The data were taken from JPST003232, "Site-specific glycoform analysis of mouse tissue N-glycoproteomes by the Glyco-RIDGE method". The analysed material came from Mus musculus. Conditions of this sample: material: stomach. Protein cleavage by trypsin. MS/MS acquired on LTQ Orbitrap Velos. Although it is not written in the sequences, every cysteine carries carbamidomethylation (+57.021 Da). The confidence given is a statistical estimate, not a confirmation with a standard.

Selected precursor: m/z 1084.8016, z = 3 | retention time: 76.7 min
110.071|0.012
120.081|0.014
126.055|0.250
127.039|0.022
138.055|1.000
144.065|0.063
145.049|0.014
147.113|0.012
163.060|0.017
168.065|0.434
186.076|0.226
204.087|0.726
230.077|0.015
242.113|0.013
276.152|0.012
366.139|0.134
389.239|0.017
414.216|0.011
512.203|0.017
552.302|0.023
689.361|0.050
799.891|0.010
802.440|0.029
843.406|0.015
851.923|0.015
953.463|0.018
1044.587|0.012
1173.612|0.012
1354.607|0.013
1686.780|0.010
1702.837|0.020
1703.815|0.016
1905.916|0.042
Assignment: DNATQEEILHYLEK with an N-glycan of about 1550 Da, composition not settled, 90%
Observed mass: 3251.383 Da
Peaks accounted for: 110.071 = imm(H), 138.055 = HexNAc fragment, 144.065 = HexNAc fragment, 147.113 = y1, 168.065 = HexNAc-2H2O, 186.076 = HexNAc-H2O, 204.087 = HexNAc, 230.077 = b2, 276.152 = y2, 366.139 = HexHexNAc, 389.239 = y3, 414.216 = int. LHY, 552.302 = y4, 689.361 = y5, 802.440 = y6, 851.923 = Y0 2+, 953.463 = Y1 2+, 1173.612 = y9, 1702.837 = Y0, 1905.916 = Y1